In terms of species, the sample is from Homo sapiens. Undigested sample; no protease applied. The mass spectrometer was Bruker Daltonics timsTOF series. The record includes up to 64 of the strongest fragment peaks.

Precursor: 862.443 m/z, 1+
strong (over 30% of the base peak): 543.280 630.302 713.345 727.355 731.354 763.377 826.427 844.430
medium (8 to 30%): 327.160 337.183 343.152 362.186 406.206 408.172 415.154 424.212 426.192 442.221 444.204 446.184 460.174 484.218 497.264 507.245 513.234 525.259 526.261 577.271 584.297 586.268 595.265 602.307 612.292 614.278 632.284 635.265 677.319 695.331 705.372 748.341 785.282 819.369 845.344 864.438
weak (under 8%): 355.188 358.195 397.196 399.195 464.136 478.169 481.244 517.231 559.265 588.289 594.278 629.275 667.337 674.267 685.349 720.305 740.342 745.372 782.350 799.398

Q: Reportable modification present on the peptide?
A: Negative.

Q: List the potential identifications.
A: VPASSTSTL
Estimated confidence: 99%
Other contenders: -

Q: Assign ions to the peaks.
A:
ion	m/z
b4-H2O	337.18
internal PASS	343.15
b4	355.19
b5-H2O	424.21
b5	442.22
internal PASST	444.20
b6-H2O	525.26
b6	543.28
y6-H2O	577.27
y6	595.27
a7	602.31
b7-H2O	612.29
b7	630.30
b8-H2O	713.35
b8	731.35
y8-H2O	745.37
y8	763.38
p-H2O	844.43

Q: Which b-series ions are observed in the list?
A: b4, b5, b6, b7 and b8.

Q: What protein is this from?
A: Cyclin-dependent kinase 12 (CDK12, Q9NYV4), residues 576 to 584.